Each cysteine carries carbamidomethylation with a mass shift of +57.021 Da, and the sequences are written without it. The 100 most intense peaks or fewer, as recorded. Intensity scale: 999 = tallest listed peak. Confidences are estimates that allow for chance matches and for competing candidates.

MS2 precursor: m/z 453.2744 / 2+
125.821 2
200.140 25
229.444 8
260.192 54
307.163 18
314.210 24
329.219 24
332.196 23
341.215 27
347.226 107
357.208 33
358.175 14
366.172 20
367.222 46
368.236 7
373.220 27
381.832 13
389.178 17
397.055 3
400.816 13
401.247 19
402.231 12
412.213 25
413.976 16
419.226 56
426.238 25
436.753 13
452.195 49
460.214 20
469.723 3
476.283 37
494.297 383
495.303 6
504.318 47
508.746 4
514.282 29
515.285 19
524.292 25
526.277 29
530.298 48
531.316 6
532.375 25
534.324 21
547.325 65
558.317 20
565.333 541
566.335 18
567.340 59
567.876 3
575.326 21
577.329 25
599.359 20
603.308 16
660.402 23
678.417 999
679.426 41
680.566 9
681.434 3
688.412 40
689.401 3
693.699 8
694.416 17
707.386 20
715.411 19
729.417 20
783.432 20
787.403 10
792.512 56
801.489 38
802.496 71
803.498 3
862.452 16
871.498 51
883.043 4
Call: NIIAFSLK (near certain)
Precursor neutral mass: 904.534 Da
What each peak is:
- 678.417: y6
- 565.333: y5
- 494.297: y4
- 347.226: y3
- 547.325: y5-H2O
- 419.226: internal IAFS
- 260.192: y2
- 679.426: y6+i
- 476.283: y4-H2O
- 341.215: b3
- 200.140: a2
- 329.219: y3-H2O
- 660.402: y6-H2O
- 332.196: internal IAF
- 566.335: y5+i
- 495.303: y4+i

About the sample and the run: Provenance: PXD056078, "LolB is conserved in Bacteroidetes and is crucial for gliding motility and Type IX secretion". Sample source (organism): Flavobacterium johnsoniae. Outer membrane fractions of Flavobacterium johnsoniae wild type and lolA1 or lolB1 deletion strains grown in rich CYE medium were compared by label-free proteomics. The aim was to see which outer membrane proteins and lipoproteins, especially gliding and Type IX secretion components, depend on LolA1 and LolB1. Protease for the digest: trypsin. Mass spectrometer: timsTOF Pro.